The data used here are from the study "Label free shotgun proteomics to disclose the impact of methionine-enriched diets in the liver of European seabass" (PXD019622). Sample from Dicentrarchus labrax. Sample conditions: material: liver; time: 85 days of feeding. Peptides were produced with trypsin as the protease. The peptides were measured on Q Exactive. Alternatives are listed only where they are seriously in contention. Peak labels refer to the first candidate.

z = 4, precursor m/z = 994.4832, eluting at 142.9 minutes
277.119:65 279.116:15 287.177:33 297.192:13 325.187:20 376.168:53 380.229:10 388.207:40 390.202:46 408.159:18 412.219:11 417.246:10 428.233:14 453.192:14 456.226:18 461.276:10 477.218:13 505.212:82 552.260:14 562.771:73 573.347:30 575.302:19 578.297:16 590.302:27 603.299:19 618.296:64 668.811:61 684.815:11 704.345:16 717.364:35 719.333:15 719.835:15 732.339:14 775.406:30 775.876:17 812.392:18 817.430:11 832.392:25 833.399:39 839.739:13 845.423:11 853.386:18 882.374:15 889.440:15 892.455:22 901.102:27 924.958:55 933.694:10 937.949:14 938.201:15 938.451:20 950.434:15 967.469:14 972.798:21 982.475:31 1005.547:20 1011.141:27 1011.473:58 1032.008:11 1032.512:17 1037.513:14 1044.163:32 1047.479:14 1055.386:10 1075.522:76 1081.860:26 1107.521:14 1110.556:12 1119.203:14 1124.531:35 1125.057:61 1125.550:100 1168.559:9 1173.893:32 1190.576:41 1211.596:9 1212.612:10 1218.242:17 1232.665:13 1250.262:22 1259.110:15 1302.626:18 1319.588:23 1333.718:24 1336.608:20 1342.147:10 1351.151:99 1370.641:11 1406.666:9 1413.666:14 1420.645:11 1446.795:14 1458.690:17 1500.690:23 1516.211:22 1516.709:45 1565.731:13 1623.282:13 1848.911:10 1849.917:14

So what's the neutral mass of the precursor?
Subtract 1.00728 from the m/z and multiply the result by 4: 3973.904 Da.

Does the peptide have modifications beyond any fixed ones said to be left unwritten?
None to report.

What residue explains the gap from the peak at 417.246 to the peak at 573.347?
The residue mass of arginine (R) is 156.101, which matches the gap of 156.101.

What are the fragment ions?
417.246	y3 +LER
573.347	y4 +R
287.177	y4++
775.406	y6 +SD
388.207	y6++
1124.531	y9 +FSD
562.771	y9++
1336.608	y11 +PD
668.811	y11++
719.333	y12++ +T
775.876	y13++ +L
889.440	y15++ +LN
1848.911	y16 +A
924.958	y16++
982.475	y17++ +D
1032.008	y18++ +V
1075.522	y19++ +S
1125.057	y20++ +V
1190.576	y21++ +M
1259.110	y22++ +H
839.739	y22+++
1302.626	y23++ +S
1351.151	y24++ +P
901.102	y24+++
972.798	y26+++ +SQ
1516.211	y27++ +D
1011.141	y27+++
1565.731	y28++ +V
1044.163	y28+++
1081.860	y29+++ +L
1173.893	y31+++ +FE
325.187	b4
456.226	b5 +M
603.299	b6 +F
732.339	b7 +E
845.423	b8 +L
1458.690	b14
1319.588	y11-NH3
1420.645	y12-NH3
1342.147	y24-H2O++
1406.666	y25-NH3++
297.192	a4
428.233	a5
575.302	a6
704.345	a7
817.430	a8
277.119	int FE
279.116	int MF
376.168	int PMF
390.202	int FEL
408.159	int MFE
453.192	int PSHM
505.212	int PMFE
552.260	int PSHMV
618.296	int PMFEL
717.364	int PMFELV
719.835	y12++ isotope
1011.473	y27+++ isotope
1032.512	y18++ isotope
1125.550	y20++ isotope
1516.709	y27++ isotope
1849.917	y16 isotope

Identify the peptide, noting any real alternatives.
1. GGLPMFELVDSQPSHMVSVDALNLTPDFSDSDRLER, probability 0.90

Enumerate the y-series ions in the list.
y3, y4, y6, y9, y11, y12, y13, y15, y16, y17, y18, y19, y20, y21, y22, y23, y24, y26, y27, y28, y29 and y31.

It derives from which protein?
Cysteine protease (A0A8P4KLA3), residues 362 to 397 (shared; other genes: 1).

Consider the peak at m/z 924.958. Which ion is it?
The annotation at m/z 924.958 is y16++, which stands for the last 16 residues (ALNLTPDFSDSDRLER), charge 2+.

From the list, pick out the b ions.
b4, b5, b6, b7, b8 and b14.